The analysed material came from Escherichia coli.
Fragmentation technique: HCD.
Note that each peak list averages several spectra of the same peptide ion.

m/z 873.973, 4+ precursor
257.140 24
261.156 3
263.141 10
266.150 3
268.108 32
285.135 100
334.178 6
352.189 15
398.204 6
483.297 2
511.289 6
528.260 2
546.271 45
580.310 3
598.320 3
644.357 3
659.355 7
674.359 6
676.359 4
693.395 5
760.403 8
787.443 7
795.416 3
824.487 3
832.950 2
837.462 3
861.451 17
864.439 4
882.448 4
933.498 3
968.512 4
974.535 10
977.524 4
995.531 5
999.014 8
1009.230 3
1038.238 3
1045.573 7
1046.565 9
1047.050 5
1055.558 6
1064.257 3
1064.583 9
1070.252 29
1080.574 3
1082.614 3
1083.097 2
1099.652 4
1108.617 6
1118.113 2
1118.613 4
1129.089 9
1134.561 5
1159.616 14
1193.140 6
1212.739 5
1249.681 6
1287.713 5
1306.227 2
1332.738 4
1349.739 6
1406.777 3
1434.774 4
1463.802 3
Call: FHPSVNLSILKFLGFEQTFKNALTTLPMGGGK, probability 99%
PTMs: none
Monoisotopic mass: 3491.8639 Da
Backbone bonds with an ion: 19 of 31
Protein match: NADP-specific glutamate dehydrogenase (gdhA, P00370)
Position in protein: 97-128
Taxon: Escherichia coli
Annotation:
257.140 24 a2
261.156 3 y3
263.141 10 ?
266.150 3 ?
268.108 32 ?
285.135 100 b2
334.178 6 ?
352.189 15 ?
398.204 6 int PSVN
483.297 2 ?
511.289 6 int PSVNL
528.260 2 ?
546.271 45 y6
580.310 3 y12++
598.320 3 y17+++
644.357 3 y13++
659.355 7 y7
674.359 6 ?
676.359 4 ?
693.395 5 ?
760.403 8 y8
787.443 7 ?
795.416 3 b7
824.487 3 ?
832.950 2 ?
837.462 3 ?
861.451 17 y9
864.439 4 b8-H2O
882.448 4 b8
933.498 3 ?
968.512 4 ?
974.535 10 y10
977.524 4 b9-H2O
995.531 5 b9
999.014 8 y19++
1009.230 3 ?
1038.238 3 ?
1045.573 7 y11
1046.565 9 y11 M+1
1047.050 5 y20-NH3++
1055.558 6 y20++
1064.257 3 ?
1064.583 9 ?
1070.252 29 y30+++
1080.574 3 ?
1082.614 3 ?
1083.097 2 ?
1099.652 4 ?
1108.617 6 b10
1118.113 2 ?
1118.613 4 ?
1129.089 9 y21++
1134.561 5 ?
1159.616 14 y12
1193.140 6 y22++
1212.739 5 ?
1249.681 6 y23++
1287.713 5 y13
1306.227 2 y24++
1332.738 4 ?
1349.739 6 y25++
1406.777 3 ?
1434.774 4 y14
1463.802 3 ?